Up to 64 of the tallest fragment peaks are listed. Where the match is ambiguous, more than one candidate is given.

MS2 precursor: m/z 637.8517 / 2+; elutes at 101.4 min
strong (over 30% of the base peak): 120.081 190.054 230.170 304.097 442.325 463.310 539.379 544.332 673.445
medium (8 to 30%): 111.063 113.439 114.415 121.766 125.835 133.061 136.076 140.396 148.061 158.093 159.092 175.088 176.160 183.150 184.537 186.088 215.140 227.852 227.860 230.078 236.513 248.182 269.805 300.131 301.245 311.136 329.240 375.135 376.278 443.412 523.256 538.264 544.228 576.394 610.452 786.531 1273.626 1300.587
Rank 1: (ac)-M(ox)NANLPISK(tmt)
Confidence: 99%
Calculated monoisotopic mass: 1273.6903 Da
Intensity explained: 40%
Backbone bonds with an ion: 8 of 8
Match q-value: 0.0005
Neutral mass: 1273.689 Da
Order not fixed by the main ion series: none
Peak annotations: y1 = 376.278 | y2 = 463.310 | y3 = 576.394 | y4 = 673.445 | y5 = 786.531 | b1 = 190.054 | b2 = 304.097 | b3 = 375.135 | b3-CH4SO = 311.136 | b5-CH4SO = 538.264 | int. NAN = 300.131 | cleaved tag = 230.170

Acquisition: The sample comes from Drosophila melanogaster. Conditions of this sample: extract: iPOND streptavidin pull-down of EdU-labelled nascent chromatin; multiplexed conditions: EdU pulse and thymidine chase replicates. The peptides come from proteins digested with trypsin. Which fragmentation method? HCD.